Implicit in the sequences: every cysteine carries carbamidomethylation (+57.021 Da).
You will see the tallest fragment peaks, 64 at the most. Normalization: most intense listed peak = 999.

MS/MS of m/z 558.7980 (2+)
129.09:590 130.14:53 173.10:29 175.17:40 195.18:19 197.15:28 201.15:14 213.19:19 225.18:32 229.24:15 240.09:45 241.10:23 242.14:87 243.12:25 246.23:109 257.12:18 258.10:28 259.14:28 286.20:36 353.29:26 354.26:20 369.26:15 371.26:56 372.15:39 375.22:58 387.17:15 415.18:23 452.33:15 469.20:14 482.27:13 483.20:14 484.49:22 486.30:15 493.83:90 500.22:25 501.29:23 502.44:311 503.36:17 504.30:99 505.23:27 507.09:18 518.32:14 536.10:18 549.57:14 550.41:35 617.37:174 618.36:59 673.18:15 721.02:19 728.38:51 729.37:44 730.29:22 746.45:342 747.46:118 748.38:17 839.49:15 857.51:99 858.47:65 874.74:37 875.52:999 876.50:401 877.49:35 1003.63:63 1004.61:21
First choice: LKEELEEAR
Reliability: 90%
Lower-ranked matches: none close
Modified residues: none; Formula: C47H81N13O18; Monoisotopic mass: 1115.5823 Da; Precursor mass error: -0.7 ppm; Explained intensity: 66%; Stretches of unproven order: none
Peak assignments:
129.09 590 none
130.14 53 none
173.10 29 none
175.17 40 y1
195.18 19 none
197.15 28 none
201.15 14 none
213.19 19 none
225.18 32 b2-NH3
229.24 15 none
240.09 45 none
241.10 23 none
242.14 87 b2
243.12 25 none
246.23 109 y2
257.12 18 none
258.10 28 none
259.14 28 none
286.20 36 none
353.29 26 b3-H2O
354.26 20 none
369.26 15 none
371.26 56 b3
372.15 39 none
375.22 58 y3
387.17 15 none
415.18 23 none
452.33 15 none
469.20 14 none
482.27 13 none
483.20 14 none
484.49 22 none
486.30 15 none
493.83 90 none
500.22 25 b4
501.29 23 none
502.44 311 y8²⁺
503.36 17 none
504.30 99 y4
505.23 27 y4 M+1
507.09 18 none
518.32 14 none
536.10 18 none
549.57 14 none
550.41 35 none
617.37 174 y5
618.36 59 y5 M+1
673.18 15 none
721.02 19 none
728.38 51 y6-H2O
729.37 44 none
730.29 22 none
746.45 342 y6
747.46 118 y6 M+1
748.38 17 none
839.49 15 none
857.51 99 y7-H2O
858.47 65 none
874.74 37 none
875.52 999 y7
876.50 401 y7 M+1
877.49 35 none
1003.63 63 y8
1004.61 21 y8 M+1

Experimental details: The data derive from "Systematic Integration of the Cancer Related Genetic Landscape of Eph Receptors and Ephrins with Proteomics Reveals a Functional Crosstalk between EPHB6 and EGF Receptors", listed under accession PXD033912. The biological material was derived from Homo sapiens. Recorded for this sample: strain: HEK293 Flp-In T-REx; material: cells; extract: streptavidin pulldown (BioID). The spectra were recorded on Orbitrap Fusion. Expect fragment mass errors of up to 0.5 m/z.